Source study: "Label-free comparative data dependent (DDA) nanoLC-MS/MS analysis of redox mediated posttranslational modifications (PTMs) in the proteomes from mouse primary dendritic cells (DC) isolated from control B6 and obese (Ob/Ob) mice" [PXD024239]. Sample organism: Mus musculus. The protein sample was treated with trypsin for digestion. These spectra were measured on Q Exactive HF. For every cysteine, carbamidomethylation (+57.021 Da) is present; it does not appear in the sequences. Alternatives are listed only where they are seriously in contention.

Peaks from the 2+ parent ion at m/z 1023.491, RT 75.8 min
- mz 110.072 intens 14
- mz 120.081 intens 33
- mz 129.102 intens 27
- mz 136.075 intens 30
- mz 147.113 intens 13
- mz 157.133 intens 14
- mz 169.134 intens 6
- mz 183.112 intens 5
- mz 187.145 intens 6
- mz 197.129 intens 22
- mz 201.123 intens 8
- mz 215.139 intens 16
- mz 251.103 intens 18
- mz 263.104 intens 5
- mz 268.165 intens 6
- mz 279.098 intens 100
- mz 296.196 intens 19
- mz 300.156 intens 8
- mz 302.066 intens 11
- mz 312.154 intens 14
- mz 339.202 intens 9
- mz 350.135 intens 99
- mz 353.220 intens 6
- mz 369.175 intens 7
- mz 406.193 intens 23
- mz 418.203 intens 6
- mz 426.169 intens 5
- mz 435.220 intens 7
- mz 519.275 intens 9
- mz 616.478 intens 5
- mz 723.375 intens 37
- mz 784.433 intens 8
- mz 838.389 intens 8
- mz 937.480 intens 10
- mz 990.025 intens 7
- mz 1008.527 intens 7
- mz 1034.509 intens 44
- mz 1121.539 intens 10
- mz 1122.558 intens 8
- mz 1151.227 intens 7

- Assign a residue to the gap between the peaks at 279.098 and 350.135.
  Gap of 71.037 observed, consistent with residue mass 71.037 for alanine (A).

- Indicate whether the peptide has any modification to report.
  Modifications to report: none.

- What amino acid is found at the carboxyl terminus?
  Lysine, symbol K.

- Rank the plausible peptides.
  1) YDAIFDSLSPVDGFLSGDK - secure

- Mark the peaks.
  279.098: b2; 350.135: b3; 1034.509: y10; 723.375: y7; 120.081: immonium F; 136.075: immonium Y; 129.102: y1-H2O; 406.193: y4; 197.129: internal-PV; 251.103: a2; 312.154: internal-PVD; 147.113: y1; 1121.539: y11; 937.480: y9; 519.275: y5; 838.389: y8; 300.156: internal-DAI; 201.123: internal-SL; 369.175: internal-PVDG; 169.134: internal-PV-CO; 263.104: internal-FD; 183.112: internal-SL-H2O

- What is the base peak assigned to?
  m/z 279.098 is due to b2, that is, the first 2 residues (YD), charge 1+.